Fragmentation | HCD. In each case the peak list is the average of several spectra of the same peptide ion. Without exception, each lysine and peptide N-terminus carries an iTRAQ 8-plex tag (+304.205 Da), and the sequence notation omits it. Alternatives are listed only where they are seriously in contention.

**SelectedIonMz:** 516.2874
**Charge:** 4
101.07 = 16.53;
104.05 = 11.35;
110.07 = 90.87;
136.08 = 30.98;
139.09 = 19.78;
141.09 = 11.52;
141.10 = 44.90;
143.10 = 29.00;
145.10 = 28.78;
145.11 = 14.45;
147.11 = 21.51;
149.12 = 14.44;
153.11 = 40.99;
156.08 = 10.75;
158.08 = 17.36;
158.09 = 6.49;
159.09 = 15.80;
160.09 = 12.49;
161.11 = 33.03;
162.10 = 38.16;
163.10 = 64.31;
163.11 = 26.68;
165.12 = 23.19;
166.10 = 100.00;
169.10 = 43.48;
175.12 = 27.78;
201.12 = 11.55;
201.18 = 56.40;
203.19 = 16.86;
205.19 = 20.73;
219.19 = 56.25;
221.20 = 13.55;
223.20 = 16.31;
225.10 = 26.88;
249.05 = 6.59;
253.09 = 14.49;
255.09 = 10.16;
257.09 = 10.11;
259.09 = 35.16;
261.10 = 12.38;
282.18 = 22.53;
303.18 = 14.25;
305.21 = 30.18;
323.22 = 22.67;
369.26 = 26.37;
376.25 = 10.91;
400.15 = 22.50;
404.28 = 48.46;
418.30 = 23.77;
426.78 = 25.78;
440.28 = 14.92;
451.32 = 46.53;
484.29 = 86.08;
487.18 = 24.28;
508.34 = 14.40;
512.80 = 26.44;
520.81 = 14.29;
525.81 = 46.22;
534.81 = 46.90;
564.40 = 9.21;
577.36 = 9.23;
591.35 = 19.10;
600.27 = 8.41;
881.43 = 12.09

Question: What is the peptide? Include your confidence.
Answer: KDDTIPAIISHDE
Confidence: 99%
Competing matches: n/a

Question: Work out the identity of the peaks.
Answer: 110.07 is Imm-H, 282.18 is internal-IPA, 305.21 is whole tag, 369.26 is b1²⁺, 400.15 is y3, 426.78 is b2²⁺, 484.29 is b3²⁺, 487.18 is y4, 525.81 is b4-H2O²⁺, 534.81 is b4²⁺, 591.35 is b5²⁺, 600.27 is y5, 881.43 is y8